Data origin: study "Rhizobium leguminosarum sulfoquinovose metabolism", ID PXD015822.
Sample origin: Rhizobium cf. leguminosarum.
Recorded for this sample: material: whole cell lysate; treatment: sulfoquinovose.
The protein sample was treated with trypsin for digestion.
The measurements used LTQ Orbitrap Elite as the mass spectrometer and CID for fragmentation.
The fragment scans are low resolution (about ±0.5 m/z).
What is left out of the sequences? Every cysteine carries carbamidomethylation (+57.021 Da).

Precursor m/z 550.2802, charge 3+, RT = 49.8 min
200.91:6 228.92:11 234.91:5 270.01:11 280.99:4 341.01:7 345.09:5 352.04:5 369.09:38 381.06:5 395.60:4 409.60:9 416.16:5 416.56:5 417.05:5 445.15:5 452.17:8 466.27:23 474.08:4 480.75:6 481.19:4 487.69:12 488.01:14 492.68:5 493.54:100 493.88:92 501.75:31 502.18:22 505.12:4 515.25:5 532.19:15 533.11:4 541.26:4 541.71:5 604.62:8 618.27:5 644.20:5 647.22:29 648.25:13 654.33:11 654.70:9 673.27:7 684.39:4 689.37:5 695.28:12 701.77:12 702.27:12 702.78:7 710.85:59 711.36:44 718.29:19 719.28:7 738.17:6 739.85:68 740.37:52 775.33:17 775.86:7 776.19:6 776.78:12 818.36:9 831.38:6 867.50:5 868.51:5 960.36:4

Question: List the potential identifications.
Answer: GLPQHGVELADDLER
Reliability: very high, 99%

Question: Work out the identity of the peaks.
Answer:
* 345.09 = b7^2+
* 409.60 = b8^2+
* 416.16 = y7^2+
* 466.27 = b9^2+
* 480.75 = y8^2+
* 493.54 = y13^3+
* 501.75 = b10^2+
* 532.19 = y4
* 647.22 = y5
* 648.25 = y5 13C
* 673.27 = b13^2+
* 689.37 = b7
* 718.29 = y6
* 719.28 = y6 13C
* 739.85 = y13^2+
* 818.36 = b8
* 831.38 = y7
* 960.36 = y8

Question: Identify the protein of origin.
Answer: Aspartate aminotransferase family protein (HLI17_20165, A0A7Y2R7A9, Rhizobium laguerreae), residues 194 to 208.

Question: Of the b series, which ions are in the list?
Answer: b7, b8, b9, b10 and b13.

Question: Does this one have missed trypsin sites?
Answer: Count: 0.